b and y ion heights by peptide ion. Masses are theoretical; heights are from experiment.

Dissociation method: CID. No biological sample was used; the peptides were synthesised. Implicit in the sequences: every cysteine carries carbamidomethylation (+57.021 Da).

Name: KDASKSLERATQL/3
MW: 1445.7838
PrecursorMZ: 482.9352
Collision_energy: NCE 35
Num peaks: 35
158.087 1 b3++
201.603 1 b4++
244.129 2 b2
260.160 2 y2
265.650 1 b5++
294.677 1 y5++
309.166 1 b6++
315.166 1 b3
359.198 1 y6++
361.208 2 y3
402.198 8 b4
415.740 4 y7++
430.230 13 b8++
432.245 1 y4
459.256 4 y8++
508.280 4 b9++
523.304 2 y9++
530.293 15 b5
543.799 3 b10++
566.820 2 y10++
588.346 5 y5
594.323 20 b11++
602.338 13 y11++
617.325 1 b6
659.852 100 y12++
717.389 8 y6
730.409 1 b7
830.473 4 y7
859.452 1 b8
917.505 4 y8
1015.553 1 b9
1045.600 1 y9
1086.590 1 b10
1132.632 1 y10
1187.638 1 b11

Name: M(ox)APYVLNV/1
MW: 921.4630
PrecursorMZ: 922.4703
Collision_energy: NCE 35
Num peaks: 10
316.133 1 b3
345.213 1 y3
444.282 2 y4
479.196 8 b4
578.264 43 b5
607.345 1 y5
691.348 85 b6
704.398 100 y6
775.435 1 y7
805.391 30 b7

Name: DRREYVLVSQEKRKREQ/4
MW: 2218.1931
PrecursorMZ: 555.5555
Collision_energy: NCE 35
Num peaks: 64
186.431 1 b4+++
187.443 1 y4+++
214.622 4 b3++
239.477 1 y5+++
240.786 1 b5+++
272.135 1 b2
273.808 1 b6+++
276.119 1 y2
279.143 11 b4++
280.661 1 y4++
282.175 1 y6+++
311.503 1 b7+++
325.189 1 y7+++
344.526 1 b8+++
358.712 13 y5++
360.675 5 b5++
367.876 1 y8+++
373.537 1 b9+++
396.886 3 y9+++
410.209 6 b6++
416.223 1 b10+++
422.759 100 y6++
428.236 2 b3
432.220 3 y3
459.237 3 b11+++
466.751 8 b7++
467.604 4 y11+++
487.281 12 y7++
500.627 2 y12+++
501.935 4 b12+++
516.285 11 b8++
553.969 1 b13+++
557.279 1 b4
559.801 1 b9++
560.315 8 y4
594.826 15 y9++
596.667 5 b14+++
597.995 1 y14+++
623.831 15 b10++
644.360 34 y10++
648.701 2 b15+++
650.029 7 y15+++
688.352 100 b11++
700.902 38 y11++
702.063 11 y16+++
716.416 1 y5
720.342 1 b5
750.436 12 y12++
752.399 4 b12++
819.411 1 b6
830.450 1 b13++
831.968 21 y13++
844.511 4 y6
894.497 1 b14++
896.489 3 y14++
932.495 1 b7
972.548 1 b15++
973.554 1 y7
974.540 1 y15++
1101.612 1 y8
1118.595 1 b9
1188.644 1 y9
1246.654 1 b10
1499.865 1 y12

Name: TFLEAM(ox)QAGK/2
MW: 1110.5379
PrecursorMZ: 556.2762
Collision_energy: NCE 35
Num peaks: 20
204.134 9 y2
249.123 40 b2
275.171 6 y3
311.155 1 y6++
362.207 15 b3
375.676 1 y7++
403.230 6 y4
432.218 39 y8++
491.250 16 b4
505.752 6 y9++
550.265 10 y5
562.287 1 b5
621.302 36 y6
709.323 4 b6
750.345 57 y7
837.381 3 b7
863.429 100 y8
908.418 16 b8
965.440 5 b9
1010.498 1 y9

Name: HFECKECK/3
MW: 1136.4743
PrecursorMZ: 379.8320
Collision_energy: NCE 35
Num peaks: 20
143.071 1 b2++
147.113 8 y1
154.075 1 y2++
207.592 1 b3++
218.597 1 y3++
282.644 3 y4++
285.135 23 b2
307.143 38 y2
362.659 100 y5++
414.177 35 b3
416.176 19 b6++
427.181 8 y6++
436.186 21 y3
496.192 12 b7++
500.715 44 y7++
564.281 5 y4
574.208 11 b4
702.303 3 b5
724.312 2 y5
831.345 1 b6

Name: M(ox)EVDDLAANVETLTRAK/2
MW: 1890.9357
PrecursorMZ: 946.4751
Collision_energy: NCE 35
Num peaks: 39
277.085 2 b2
374.251 7 y3
376.154 22 b3
459.274 9 y8++
475.299 23 y4
491.181 24 b4
516.296 3 y9++
551.814 4 y10++
587.333 6 y11++
588.383 31 y5
606.208 27 b5
643.875 13 y12++
689.430 45 y6
701.388 41 y13++
719.292 19 b6
758.902 16 y14++
790.329 18 b7
808.436 34 y15++
818.473 77 y7
837.904 2 b15++
861.366 16 b8
873.422 18 b16++
917.541 53 y8
975.409 3 b9
1031.584 55 y9
1074.477 21 b10
1102.621 100 y10
1173.659 89 y11
1203.520 9 b11
1286.743 69 y12
1304.568 4 b12
1401.770 47 y13
1417.651 2 b13
1516.797 18 y14
1518.699 3 b14
1615.865 9 y15
1674.800 4 b15
1744.908 1 y16
1745.837 5 b16

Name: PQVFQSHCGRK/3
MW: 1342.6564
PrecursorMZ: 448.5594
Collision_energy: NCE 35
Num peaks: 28
147.113 1 y1
152.111 1 y2++
226.119 22 b2
260.637 1 y4++
303.214 1 y2
325.187 15 b3
329.166 6 y5++
360.235 4 y3
372.682 6 y6++
412.706 7 b7++
436.711 100 y7++
472.255 3 b4
492.721 3 b8++
510.246 35 y8++
520.266 14 y4
521.232 3 b9++
559.780 82 y9++
599.283 4 b10++
600.314 3 b5
623.809 22 y10++
657.325 4 y5
687.346 1 b6
744.357 5 y6
824.405 1 b7
872.416 1 y7
984.436 1 b8
1019.484 1 y8
1118.552 1 y9

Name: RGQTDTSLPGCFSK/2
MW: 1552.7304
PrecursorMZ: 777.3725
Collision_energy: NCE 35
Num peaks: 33
234.145 2 y2
342.188 1 b3
381.213 6 y3
430.217 1 b8++
443.236 1 b4
448.221 1 y8++
478.743 1 b9++
507.254 1 b10++
541.244 7 y4
556.258 1 y10++
558.263 32 b5
587.269 2 b11++
598.265 5 y5
659.311 5 b6
660.804 2 b12++
670.811 1 y12++
695.318 89 y6
699.322 1 y13++
704.320 1 b13++
746.343 13 b7
808.402 5 y7
859.427 100 b8
895.434 3 y8
956.480 3 b9
996.482 23 y9
1013.501 6 b10
1111.509 1 y10
1173.532 10 b11
1212.557 1 y11
1320.600 11 b12
1340.615 1 y12
1397.637 2 y13
1407.632 6 b13